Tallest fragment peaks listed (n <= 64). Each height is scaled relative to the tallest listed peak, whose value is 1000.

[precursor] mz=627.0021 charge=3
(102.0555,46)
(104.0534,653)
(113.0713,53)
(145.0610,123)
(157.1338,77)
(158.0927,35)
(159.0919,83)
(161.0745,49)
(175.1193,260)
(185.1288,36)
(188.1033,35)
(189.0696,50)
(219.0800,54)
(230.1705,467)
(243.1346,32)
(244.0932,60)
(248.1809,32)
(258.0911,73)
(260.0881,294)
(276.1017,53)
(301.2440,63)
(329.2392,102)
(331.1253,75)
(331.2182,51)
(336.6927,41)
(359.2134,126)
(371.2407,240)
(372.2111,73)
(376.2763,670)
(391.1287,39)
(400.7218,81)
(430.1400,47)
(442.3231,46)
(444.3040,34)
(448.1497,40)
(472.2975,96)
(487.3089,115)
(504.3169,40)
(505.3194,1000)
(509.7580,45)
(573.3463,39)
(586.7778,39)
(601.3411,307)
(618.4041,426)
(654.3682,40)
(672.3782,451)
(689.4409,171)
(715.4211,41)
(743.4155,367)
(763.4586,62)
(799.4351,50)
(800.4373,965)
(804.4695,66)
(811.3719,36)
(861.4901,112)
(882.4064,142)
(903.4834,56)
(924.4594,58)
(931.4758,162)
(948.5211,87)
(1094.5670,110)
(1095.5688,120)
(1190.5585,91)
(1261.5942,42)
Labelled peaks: 376.28 y1 +K[+229.1629] | 505.32 y2 +E | 618.40 y3 +L | 689.44 y4 +A | 804.47 y5 +D | 861.49 y6 +G | 948.52 y7 +S | 359.21 b1 +[+229.1629]-E | 472.30 b2 +L | 601.34 b3 +E | 672.38 b4 +A | 743.42 b5 +A | 800.44 b6 +G | 931.48 b7 +M | 1190.56 b10 +SGD | 1261.59 b11 +A | 487.31 y2-H2O | 654.37 b4-H2O | 331.22 a1 | 444.30 a2 | 573.35 a3 | 715.42 a5 | 903.48 a7 | 145.06 internal-SG | 157.13 internal-AL-CO | 161.07 internal-GM-CO | 185.13 internal-AL | 189.07 internal-GM | 219.08 internal-MS | 243.13 internal-LE | 244.09 internal-GDA | 258.09 internal-GMS-H2O | 260.09 internal-SGD | 276.10 internal-GMS | 331.13 internal-SGDA | 391.13 internal-MSGD | 102.06 imm E | 104.05 imm M | 230.17 intact tag
First choice: [+229.1629]-ELEAAGMSGDALEK[+229.1629] [99%]
Calculated monoisotopic mass: 1877.9810 Da; Precursor error: +1.8 ppm; Matched intensity: 80%; Backbone bonds with an ion: 13 of 13; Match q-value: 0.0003; Protein match: Glucose-6-phosphate isomerase (GPI, I3KPD3); Residues: 446-459; Organism: Oreochromis niloticus; Observed mass: 1877.984 Da; Order taken from the database: none

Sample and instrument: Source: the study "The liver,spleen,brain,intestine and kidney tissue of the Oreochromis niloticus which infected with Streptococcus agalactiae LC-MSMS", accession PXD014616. This one is from Oreochromis niloticus niloticus. Experimental condition: fraction: 5. The proteins had been digested by trypsin. Fragmentation: HCD; instrument: Q Exactive.